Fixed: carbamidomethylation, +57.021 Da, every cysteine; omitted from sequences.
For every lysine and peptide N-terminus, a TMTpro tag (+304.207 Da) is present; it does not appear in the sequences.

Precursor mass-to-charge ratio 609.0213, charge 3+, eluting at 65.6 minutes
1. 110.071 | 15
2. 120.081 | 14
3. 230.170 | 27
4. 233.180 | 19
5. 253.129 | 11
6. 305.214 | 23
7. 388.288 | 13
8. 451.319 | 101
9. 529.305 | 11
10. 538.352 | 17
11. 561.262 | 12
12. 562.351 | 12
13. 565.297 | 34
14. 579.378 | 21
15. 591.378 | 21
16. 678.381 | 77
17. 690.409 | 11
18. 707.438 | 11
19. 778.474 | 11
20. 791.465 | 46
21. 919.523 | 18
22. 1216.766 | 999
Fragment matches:
451.319: y1
579.378: y2
707.438: y3
778.474: y4
565.297: b2
678.381: b3
791.465: b4
919.523: b5
562.351: y2-NH3
690.409: y3-NH3
305.214: cleaved tag
Proposed peptide: MELLQQAQQK
Match probability: 0.99
Next best: -
Chemical formula: C67[13C]14H139N17[15N]4O23S
Calculated mass: 1824.0424 Da
Explained intensity: 24%
Backbone bonds with an ion: 8 of 9
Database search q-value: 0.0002
Species: Rattus norvegicus
Precursor neutral mass: 1824.042 Da

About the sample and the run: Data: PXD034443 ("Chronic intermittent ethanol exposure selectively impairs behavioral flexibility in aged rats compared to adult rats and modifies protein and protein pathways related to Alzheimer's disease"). Sample source (organism): Rattus norvegicus. Recorded for this sample: material: hippocampus; time: aged (70 weeks old at start); tmt mix: ethanol gavage and water gavage rats; fraction: 11. Proteolytic enzyme: trypsin. Mass spectrometer used: Q Exactive HF.